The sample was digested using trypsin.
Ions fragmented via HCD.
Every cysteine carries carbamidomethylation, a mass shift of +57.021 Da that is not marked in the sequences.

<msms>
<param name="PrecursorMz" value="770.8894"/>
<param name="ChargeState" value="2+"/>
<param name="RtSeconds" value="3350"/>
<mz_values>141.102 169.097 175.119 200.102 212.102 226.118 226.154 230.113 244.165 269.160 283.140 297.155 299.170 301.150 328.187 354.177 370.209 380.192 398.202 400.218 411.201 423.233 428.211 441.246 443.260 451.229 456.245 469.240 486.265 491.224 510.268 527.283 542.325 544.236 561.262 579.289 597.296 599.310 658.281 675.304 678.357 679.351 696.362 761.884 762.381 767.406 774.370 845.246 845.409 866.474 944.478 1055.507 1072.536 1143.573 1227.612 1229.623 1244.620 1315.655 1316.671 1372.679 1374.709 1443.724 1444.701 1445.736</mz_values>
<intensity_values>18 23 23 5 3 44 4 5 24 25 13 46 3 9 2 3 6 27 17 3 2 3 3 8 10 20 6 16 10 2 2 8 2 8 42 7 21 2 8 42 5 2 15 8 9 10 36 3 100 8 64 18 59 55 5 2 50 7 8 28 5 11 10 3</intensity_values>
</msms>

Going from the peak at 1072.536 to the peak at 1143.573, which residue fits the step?
With a residue mass of 71.037, alanine (A) matches the gap of 71.037.

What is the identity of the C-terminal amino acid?
Arginine, R.

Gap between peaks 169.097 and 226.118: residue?
Here the gap is 57.021, a match for glycine (G) with its residue mass of 57.021.

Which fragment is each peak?
a2 = 141.102; b2 = 169.097; y1 = 175.119; int. AQ = 200.102; int. NP = 212.102; b3 = 226.118; int. GAT = 230.113; a4 = 269.160; int. TAQ-H2O = 283.140; b4 = 297.155; int. AQV = 299.170; int. TAQ = 301.150; a5 = 370.209; b5-H2O = 380.192; b5 = 398.202; int. TAQV = 400.218; a6 = 441.246; b6-H2O = 451.229; b6 = 469.240; y5-NH3 = 544.236; y5 = 561.262; b7-H2O = 579.289; b7 = 597.296; y6-NH3 = 658.281; y6 = 675.304; b8-H2O = 678.357; b8 = 696.362; prec-H2O++ = 761.884; prec-NH3++ = 762.381; b9 = 767.406; y7 = 774.370; y8 = 845.409; b10 = 866.474; y9 = 944.478; y10-NH3 = 1055.507; y10 = 1072.536; y11 = 1143.573; y12 = 1244.620; y13 = 1315.655; y14 = 1372.679; y15 = 1443.724

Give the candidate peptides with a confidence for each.
1. PAGATAQVAVNPSSDR (firm, 99%)

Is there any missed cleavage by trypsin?
No, none.